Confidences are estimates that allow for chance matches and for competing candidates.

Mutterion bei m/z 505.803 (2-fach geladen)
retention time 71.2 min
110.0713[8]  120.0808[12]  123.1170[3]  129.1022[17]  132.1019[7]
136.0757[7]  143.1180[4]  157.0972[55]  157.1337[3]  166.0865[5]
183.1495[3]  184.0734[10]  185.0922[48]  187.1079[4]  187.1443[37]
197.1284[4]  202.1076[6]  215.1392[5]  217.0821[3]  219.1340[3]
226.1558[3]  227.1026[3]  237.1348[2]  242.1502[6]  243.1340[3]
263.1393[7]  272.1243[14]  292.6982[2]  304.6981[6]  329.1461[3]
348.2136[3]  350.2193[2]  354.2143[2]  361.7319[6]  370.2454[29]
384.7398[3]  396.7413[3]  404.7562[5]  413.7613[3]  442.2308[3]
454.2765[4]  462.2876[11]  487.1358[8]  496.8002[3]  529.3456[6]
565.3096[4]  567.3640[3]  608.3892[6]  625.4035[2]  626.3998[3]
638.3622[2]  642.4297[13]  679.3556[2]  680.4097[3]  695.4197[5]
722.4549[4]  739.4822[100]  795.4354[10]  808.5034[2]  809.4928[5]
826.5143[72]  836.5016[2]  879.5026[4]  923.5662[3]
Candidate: SPSPLRLQL
Confidence in the match: very strong
Next best: none
Mods: none
Molecular formula: C45H79N13O13
Calculated monoisotopic mass: 1009.5920 Da
Intensity explained: 66%
Bonds covered: 7 of 8
Protein match: PDZ and LIM domain protein 2 (PDLIM2, Q96JY6)
Location: 72-80
Taxon: Homo sapiens
Fragment assignments:
132.1019 → y(1)
157.0972 → a(2)
185.0922 → b(2)
242.1502 → y(2)-H2O
243.1340 → y(2)-NH3
272.1243 → b(3)
361.7319 → y(6)-NH3++
370.2454 → y(6)++
404.7562 → y(7)-H2O++
413.7613 → y(7)++
454.2765 → internal SPLR
462.2876 → y(8)++
496.8002 → precursor-H2O++
529.3456 → y(4)
608.3892 → internal PLRLQ
625.4035 → y(5)-NH3
638.3622 → b(6)
642.4297 → y(5)
722.4549 → y(6)-NH3
739.4822 → y(6)
808.5034 → y(7)-H2O
809.4928 → y(7)-NH3
826.5143 → y(7)
879.5026 → b(8)
923.5662 → y(8)

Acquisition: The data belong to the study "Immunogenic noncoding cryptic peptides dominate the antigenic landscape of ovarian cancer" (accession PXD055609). Taxon: Homo sapiens. Sample details: clinical group: metastatic ovarian cancer; extract: HLA class I immunopeptidome. Enzyme field: none; sample not digested. MS instrument: Orbitrap Eclipse | fragmentation: HCD.